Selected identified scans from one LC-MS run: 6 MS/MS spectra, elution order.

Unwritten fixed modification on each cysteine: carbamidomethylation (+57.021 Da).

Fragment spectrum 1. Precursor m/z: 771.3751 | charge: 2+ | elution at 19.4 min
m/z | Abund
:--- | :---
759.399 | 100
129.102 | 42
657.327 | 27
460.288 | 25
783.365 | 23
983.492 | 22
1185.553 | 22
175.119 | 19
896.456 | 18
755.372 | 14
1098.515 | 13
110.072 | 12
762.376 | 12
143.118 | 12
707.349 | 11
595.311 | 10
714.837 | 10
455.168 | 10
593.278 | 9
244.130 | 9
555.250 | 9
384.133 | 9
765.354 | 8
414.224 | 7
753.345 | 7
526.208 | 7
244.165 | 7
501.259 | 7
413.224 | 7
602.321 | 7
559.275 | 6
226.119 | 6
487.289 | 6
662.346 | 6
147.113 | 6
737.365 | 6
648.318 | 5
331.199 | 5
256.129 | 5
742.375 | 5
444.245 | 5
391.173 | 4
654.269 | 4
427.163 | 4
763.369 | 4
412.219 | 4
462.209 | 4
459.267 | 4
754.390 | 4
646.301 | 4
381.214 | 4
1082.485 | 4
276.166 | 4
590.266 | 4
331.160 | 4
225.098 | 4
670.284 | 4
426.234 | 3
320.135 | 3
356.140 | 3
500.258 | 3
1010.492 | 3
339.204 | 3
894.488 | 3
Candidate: LDKSDSHPSDALTR (strong)
Protein match: Very long-chain specific acyl-CoA dehydrogenase, mitochondrial (ACADVL, P49748)
Observed mass: 1540.736 Da
Identified fragments: 175.119: y1; 276.166: y2; 460.288: y4; 662.346: y6; 759.399: y7; 896.456: y8; 983.492: y9; 1098.515: y10; 1185.553: y11; 593.278: y11^2+; 657.327: y12^2+; 714.837: y13^2+; 444.245: b4; 559.275: b5; 646.301: b6; 783.365: b7; 1082.485: b10; 742.375: y7-NH3; 648.318: y12-H2O^2+; 339.204: b3-H2O; 426.234: b4-H2O; 765.354: b7-H2O; 755.372: a7; 762.376: precursor-H2O^2+; 225.098: internal SH; 244.130: internal DK; 331.160: internal DKS; 110.072: imm(H)

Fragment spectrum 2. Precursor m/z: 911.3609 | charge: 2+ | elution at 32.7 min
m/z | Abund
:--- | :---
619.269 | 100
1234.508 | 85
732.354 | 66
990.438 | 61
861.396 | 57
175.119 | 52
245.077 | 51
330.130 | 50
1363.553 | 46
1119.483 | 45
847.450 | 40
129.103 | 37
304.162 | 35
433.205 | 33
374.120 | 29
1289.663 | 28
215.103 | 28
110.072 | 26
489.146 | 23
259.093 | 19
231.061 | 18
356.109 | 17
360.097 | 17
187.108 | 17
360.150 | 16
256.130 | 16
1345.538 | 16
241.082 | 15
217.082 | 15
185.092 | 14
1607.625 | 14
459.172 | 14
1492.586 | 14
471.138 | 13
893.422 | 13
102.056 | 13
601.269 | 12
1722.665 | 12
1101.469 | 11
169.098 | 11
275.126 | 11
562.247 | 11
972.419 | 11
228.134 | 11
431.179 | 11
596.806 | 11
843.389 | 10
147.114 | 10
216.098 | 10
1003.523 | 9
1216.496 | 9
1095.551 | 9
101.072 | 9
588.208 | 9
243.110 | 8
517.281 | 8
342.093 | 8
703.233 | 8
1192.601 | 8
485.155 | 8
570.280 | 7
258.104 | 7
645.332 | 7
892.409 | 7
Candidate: VDDEEDEEELGEEER (very strong)
Protein match: Acidic leucine-rich nuclear phosphoprotein 32 family member A (ANP32A, P39687)
Observed mass: 1820.707 Da
Identified fragments: 175.119: y1; 304.162: y2; 433.205: y3; 562.247: y4; 619.269: y5; 732.354: y6; 861.396: y7; 990.438: y8; 1119.483: y9; 1234.508: y10; 1363.553: y11; 1492.586: y12; 1607.625: y13; 215.103: b2; 330.130: b3; 459.172: b4; 843.389: y7-H2O; 972.419: y8-H2O; 1101.469: y9-H2O; 1216.496: y10-H2O; 1345.538: y11-H2O; 187.108: a2; 431.179: a4; 217.082: internal DE-CO; 231.061: internal DD; 241.082: internal EE-H2O; 245.077: internal DE; 259.093: internal EE; 356.109: internal DEE-H2O; 374.120: internal DEE; 489.146: internal DDEE; 102.056: imm(E)

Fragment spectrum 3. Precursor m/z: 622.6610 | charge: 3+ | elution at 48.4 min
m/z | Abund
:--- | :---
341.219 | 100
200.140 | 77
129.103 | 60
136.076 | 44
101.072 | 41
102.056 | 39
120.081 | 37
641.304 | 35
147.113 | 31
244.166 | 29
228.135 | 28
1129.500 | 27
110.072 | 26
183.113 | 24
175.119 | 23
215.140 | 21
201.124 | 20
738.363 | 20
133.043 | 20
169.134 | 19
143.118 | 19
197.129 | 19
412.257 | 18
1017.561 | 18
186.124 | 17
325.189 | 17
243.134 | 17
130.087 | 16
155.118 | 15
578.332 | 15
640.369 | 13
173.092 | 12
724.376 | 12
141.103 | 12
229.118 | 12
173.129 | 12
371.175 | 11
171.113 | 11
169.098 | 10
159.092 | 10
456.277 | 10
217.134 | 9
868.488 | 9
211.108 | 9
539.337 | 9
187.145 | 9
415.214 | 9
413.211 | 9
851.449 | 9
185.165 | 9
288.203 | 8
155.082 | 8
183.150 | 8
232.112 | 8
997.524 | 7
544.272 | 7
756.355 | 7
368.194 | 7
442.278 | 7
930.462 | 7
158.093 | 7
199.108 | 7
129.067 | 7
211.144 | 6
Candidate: EAGKPLCIEEVEVAPPK (strong)
Protein match: All-trans-retinol dehydrogenase [NAD(+)] ADH4 (ADH4, P08319)
Observed mass: 1864.961 Da
Identified fragments: 147.113: y1; 244.166: y2; 341.219: y3; 171.113: y3^2+; 412.257: y4; 640.369: y6; 868.488: y8; 997.524: y9; 129.103: y1-H2O; 130.087: y1-NH3; 368.194: b4-H2O; 578.332: b6-H2O; 738.363: b7-H2O; 851.449: b8-H2O; 102.056: a1; 173.092: a2; 371.175: internal PLC; 133.043: imm(C(cam))

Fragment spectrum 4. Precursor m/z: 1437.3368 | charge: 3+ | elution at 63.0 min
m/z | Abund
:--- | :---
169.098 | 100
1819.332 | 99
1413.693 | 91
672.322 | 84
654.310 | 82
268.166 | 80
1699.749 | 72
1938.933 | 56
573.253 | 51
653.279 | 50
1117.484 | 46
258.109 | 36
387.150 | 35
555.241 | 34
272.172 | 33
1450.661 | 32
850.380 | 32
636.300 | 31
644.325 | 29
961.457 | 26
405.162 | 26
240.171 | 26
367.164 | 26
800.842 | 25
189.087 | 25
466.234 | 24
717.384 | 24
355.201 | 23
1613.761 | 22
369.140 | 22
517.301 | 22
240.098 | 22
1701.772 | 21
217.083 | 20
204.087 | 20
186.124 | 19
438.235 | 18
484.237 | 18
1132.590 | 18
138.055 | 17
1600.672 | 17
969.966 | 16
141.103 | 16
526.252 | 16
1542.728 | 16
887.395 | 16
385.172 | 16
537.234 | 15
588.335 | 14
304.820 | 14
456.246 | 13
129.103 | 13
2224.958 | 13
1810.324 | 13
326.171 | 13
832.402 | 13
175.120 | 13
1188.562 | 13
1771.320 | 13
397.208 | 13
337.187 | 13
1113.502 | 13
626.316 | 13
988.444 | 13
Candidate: STSEPAVPPEEAEPHTEPEEQVPVEAEPQNIEDEAKEQI at M+1 (strong)
Protein match: Aspartyl/asparaginyl beta-hydroxylase (ASPH, Q12797)
Observed mass: 4308.989 Da (M+1 peak)
Identified fragments: 517.301: y4; 588.335: y5; 717.384: y6; 832.402: y7; 961.457: y8; 1188.562: y10; 1413.693: y12; 1542.728: y13; 1613.761: y14; 1938.933: y17; 969.966: y17^2+; 1819.332: y32^2+; 189.087: b2; 405.162: b4; 573.253: b6; 672.322: b7; 1810.324: y32-H2O^2+; 258.109: b3-H2O; 387.150: b4-H2O; 555.241: b6-H2O; 654.310: b7-H2O; 644.325: a7; 141.103: internal PA-CO; 169.098: internal PA; 217.083: internal SE; 268.166: internal PAV; 326.171: internal PVE; 385.172: internal SEPA; 397.208: internal EPAV; 526.252: internal PVEAE; 653.279: internal PPEEAE

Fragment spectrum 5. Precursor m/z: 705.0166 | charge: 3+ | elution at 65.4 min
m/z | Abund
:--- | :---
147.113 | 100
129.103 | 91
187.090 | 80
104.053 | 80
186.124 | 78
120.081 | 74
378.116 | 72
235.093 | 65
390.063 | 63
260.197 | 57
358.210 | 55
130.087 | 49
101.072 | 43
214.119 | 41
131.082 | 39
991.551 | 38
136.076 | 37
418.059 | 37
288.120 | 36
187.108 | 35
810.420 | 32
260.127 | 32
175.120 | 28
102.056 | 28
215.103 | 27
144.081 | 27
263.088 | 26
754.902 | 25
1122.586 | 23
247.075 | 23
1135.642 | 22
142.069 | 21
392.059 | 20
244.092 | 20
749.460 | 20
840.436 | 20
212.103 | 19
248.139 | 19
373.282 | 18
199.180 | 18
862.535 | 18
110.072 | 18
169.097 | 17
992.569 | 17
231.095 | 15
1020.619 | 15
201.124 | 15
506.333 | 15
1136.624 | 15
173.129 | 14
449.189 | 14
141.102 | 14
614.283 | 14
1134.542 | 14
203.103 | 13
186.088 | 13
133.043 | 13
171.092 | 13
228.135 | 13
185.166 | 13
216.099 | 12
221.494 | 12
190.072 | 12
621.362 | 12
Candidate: MMDVQGSTQDSAIKDFVLK (very strong)
Protein match: Protein disulfide-isomerase A4 (PDIA4, P13667)
Observed mass: 2112.028 Da
Identified fragments: 147.113: y1; 260.197: y2; 506.333: y4; 621.362: y5; 749.460: y6; 862.535: y7; 1020.619: y9; 1135.642: y10; 754.902: y14^2+; 263.088: b2; 378.116: b3; 129.103: y1-H2O; 130.087: y1-NH3; 810.420: y15-NH3^2+; 235.093: a2; 101.072: imm(Q); 104.053: imm(M); 120.081: imm(F)

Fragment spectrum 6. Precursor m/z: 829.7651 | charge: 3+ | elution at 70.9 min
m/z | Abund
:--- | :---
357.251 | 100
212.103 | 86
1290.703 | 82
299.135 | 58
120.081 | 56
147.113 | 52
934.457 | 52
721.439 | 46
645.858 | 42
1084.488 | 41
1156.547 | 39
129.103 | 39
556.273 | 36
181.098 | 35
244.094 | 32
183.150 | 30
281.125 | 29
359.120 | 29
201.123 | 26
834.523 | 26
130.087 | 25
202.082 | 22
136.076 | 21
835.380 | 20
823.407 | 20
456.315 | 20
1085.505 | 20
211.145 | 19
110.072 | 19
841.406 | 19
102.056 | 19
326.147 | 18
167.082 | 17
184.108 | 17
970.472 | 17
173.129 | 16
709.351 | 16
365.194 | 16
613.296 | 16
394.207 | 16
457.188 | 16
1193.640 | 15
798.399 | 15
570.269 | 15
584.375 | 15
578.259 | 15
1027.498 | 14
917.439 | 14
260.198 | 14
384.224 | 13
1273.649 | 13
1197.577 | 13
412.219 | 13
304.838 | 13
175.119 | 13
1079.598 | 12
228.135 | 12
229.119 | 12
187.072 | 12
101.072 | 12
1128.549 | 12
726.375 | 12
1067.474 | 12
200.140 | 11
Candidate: PNSLSNLDQDLPNNMIHQVPIK (very strong)
Protein match: UDP-glucose:glycoprotein glucosyltransferase 1 (UGGT1, Q9NYU2)
Observed mass: 2486.273 Da
Identified fragments: 147.113: y1; 260.198: y2; 357.251: y3; 456.315: y4; 584.375: y5; 721.439: y6; 834.523: y7; 1079.598: y9; 1193.640: y10; 1290.703: y11; 645.858: y11^2+; 212.103: b2; 299.135: b3; 412.219: b4; 613.296: b6; 726.375: b7; 841.406: b8; 1084.488: b10; 1197.577: b11; 129.103: y1-H2O; 130.087: y1-NH3; 281.125: b3-H2O; 394.207: b4-H2O; 709.351: b7-NH3; 823.407: b8-H2O; 1067.474: b10-NH3; 184.108: a2; 384.224: a4; 173.129: internal SL-CO; 183.150: internal LP-CO; 200.140: internal NL-CO; 201.123: internal SL; 202.082: internal NS; 211.145: internal LP; 228.135: internal NL; 229.119: internal LD; 244.094: internal DQ; 326.147: internal PNN; 359.120: internal DQD; 365.194: internal HQV; 457.188: internal PNNM; 570.269: internal PNNMI; 101.072: imm(Q); 110.072: imm(H)

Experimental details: Sampled organism(s): Homo sapiens. Conditions of this sample: material: liver tissue; method: LC-MS/MS, Q Exactive HF. Fragmentation method: HCD.